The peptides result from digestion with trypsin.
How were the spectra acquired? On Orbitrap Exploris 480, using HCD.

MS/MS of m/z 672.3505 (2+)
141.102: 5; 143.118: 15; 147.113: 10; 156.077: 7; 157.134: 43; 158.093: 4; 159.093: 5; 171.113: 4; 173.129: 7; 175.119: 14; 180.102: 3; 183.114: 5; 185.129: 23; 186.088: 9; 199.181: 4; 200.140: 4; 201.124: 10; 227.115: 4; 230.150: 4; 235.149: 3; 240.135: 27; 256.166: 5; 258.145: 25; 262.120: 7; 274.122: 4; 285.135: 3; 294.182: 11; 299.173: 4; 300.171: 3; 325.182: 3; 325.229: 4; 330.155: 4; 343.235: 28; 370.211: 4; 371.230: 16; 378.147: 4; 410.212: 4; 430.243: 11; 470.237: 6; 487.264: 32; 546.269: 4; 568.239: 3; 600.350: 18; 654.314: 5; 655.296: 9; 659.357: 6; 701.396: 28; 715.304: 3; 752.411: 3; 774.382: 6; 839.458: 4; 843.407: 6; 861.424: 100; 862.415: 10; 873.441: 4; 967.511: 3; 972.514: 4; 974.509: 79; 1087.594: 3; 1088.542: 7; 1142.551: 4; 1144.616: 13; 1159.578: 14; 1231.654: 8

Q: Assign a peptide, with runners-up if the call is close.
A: AIANLSDLDHFK (99%)

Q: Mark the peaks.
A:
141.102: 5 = none; 143.118: 15 = none; 147.113: 10 = y1; 156.077: 7 = none; 157.134: 43 = a2; 158.093: 4 = internal-AN-CO; 159.093: 5 = none; 171.113: 4 = none; 173.129: 7 = none; 175.119: 14 = none; 180.102: 3 = none; 183.114: 5 = none; 185.129: 23 = b2; 186.088: 9 = internal-AN; 199.181: 4 = none; 200.140: 4 = none; 201.124: 10 = none; 227.115: 4 = none; 230.150: 4 = none; 235.149: 3 = none; 240.135: 27 = none; 256.166: 5 = b3; 258.145: 25 = none; 262.120: 7 = none; 274.122: 4 = none; 285.135: 3 = internal-HF; 294.182: 11 = y2; 299.173: 4 = internal-IAN; 300.171: 3 = none; 325.182: 3 = none; 325.229: 4 = none; 330.155: 4 = none; 343.235: 28 = none; 370.211: 4 = b4; 371.230: 16 = none; 378.147: 4 = none; 410.212: 4 = none; 430.243: 11 = none; 470.237: 6 = none; 487.264: 32 = none; 546.269: 4 = y4; 568.239: 3 = none; 600.350: 18 = none; 654.314: 5 = none; 655.296: 9 = none; 659.357: 6 = y5; 701.396: 28 = none; 715.304: 3 = none; 752.411: 3 = none; 774.382: 6 = y6; 839.458: 4 = none; 843.407: 6 = y7-H2O; 861.424: 100 = y7; 862.415: 10 = none; 873.441: 4 = none; 967.511: 3 = none; 972.514: 4 = none; 974.509: 79 = y8; 1087.594: 3 = none; 1088.542: 7 = y9; 1142.551: 4 = y10-NH3; 1144.616: 13 = none; 1159.578: 14 = y10; 1231.654: 8 = none
Likely also present: LSGIIC[+57.0215]TIGPASR (2+), giving 175.119 -> y1; 201.124 -> b2; 258.145 -> b3; 371.230 -> b4; 430.243 -> y4; 487.264 -> y5; 600.350 -> y6; 701.396 -> y7; 1087.594 -> y10; 1144.616 -> y11; 1231.654 -> y12